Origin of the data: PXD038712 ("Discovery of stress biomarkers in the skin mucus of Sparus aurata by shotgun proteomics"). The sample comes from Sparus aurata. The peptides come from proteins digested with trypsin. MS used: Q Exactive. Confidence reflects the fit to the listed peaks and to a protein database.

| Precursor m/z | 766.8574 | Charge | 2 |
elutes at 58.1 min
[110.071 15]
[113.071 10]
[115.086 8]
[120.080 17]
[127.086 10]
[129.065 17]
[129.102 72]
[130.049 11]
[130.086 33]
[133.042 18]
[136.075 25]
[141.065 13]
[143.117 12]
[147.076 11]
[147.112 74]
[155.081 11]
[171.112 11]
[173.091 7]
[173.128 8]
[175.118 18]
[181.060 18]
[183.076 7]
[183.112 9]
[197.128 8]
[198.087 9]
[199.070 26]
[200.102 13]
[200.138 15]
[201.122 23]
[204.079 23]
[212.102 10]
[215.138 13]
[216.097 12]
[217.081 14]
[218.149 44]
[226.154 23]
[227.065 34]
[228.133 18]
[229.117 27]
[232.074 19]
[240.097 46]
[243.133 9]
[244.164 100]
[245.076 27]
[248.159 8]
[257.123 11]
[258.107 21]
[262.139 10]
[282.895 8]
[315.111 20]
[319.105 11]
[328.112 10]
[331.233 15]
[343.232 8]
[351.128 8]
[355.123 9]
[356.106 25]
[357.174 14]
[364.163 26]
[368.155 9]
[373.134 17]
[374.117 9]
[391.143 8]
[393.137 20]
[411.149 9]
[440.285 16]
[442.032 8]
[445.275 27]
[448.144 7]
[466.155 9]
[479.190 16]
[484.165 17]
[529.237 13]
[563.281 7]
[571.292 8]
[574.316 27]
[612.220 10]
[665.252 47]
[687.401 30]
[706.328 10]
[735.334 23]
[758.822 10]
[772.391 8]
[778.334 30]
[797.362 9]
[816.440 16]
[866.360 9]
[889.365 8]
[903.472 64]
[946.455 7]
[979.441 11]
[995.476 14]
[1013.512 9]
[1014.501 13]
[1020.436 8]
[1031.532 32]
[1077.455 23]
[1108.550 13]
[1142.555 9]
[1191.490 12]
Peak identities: 147.112 is y1 | 218.149 is y2 | 331.233 is y3 | 445.275 is y4 | 574.316 is y5 | 687.401 is y6 | 816.440 is y7 | 903.472 is y8 | 1031.532 is y9 | 245.076 is b2 | 374.117 is b3 | 129.102 is y1-H2O | 130.086 is y1-NH3 | 200.138 is y2-H2O | 201.122 is y2-NH3 | 1013.512 is y9-H2O | 1014.501 is y9-NH3 | 1142.555 is y10-NH3 | 571.292 is y10-H2O^2+ | 227.065 is b2-H2O | 356.106 is b3-H2O | 484.165 is b4-H2O | 612.220 is b5-H2O | 217.081 is a2 | 355.123 is int(DEQ-H2O) | 357.174 is int(LEN) | 373.134 is int(DEQ)
Hits:
  EDEQQSELENIAK, probability 0.99
Matched intensity: 38%; Bonds covered: 11 of 12; Source protein: DNA ligase (LIG3, A0A671V693); Protein's organism: Sparus aurata; Neutral mass: 1531.700 Da; Order taken from the database: E1-D2